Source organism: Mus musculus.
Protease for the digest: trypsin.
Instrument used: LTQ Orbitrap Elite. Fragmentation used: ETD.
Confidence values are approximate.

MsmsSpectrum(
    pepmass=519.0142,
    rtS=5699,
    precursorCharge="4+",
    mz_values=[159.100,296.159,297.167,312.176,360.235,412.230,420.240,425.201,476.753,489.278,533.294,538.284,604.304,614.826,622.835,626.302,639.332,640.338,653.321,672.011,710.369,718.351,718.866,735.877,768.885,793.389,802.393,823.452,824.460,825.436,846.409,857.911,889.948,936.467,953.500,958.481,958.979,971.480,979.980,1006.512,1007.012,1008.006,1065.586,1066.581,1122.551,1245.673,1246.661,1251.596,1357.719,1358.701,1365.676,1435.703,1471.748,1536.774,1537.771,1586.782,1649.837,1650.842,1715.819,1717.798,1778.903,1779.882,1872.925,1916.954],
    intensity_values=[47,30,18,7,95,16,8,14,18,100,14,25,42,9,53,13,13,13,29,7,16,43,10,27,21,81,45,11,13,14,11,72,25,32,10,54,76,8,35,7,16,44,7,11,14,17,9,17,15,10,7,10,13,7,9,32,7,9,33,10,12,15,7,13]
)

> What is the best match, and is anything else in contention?
VSREDNQYLELATLEHR
Certainty: almost certain

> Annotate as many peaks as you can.
312.176 = y2, 159.100 = z1, 296.159 = z2, 425.201 = z3, 538.284 = z4, 639.332 = z5, 710.369 = z6, 823.452 = z7, 412.230 = z7 2+, 476.753 = z8 2+, 1065.586 = z9, 533.294 = z9 2+, 614.826 = z10 2+, 735.877 = z12 2+, 793.389 = z13 2+, 857.911 = z14 2+, 653.321 = z16 3+, 360.235 = c3, 489.278 = c4, 604.304 = c5, 718.351 = c6, 846.409 = c7, 1122.551 = c9, 1251.596 = c10, 626.302 = c10 2+, 1536.774 = c13, 768.885 = c13 2+, 1649.837 = c14, 825.436 = c14 2+, 1778.903 = c15, 889.948 = c15 2+, 958.481 = c16 2+, 297.167 = z2+H, 640.338 = z5+H, 824.460 = z7+H, 953.500 = z8+H, 1066.581 = z9+H, 1357.719 = z11+H, 1471.748 = z12+H, 1586.782 = z13+H, 1715.819 = z14+H, 958.979 = c16 2+ 13C, 1537.771 = c13 13C, 1650.842 = c14 13C

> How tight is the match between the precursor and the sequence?
Calculation gives m/z 519.0144, hence an error of -0.5 ppm.

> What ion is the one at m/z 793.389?
You are looking at z13 2+ at m/z 793.389, which corresponds to the last 13 residues (DNQYLELATLEHR), charge 2+.

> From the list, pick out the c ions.
c3, c4, c5, c6, c7, c9, c10, c13, c14, c15 and c16.

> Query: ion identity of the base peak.
m/z: 489.278 | Ion: c4 | Description: the first 4 residues (VSRE), charge 1+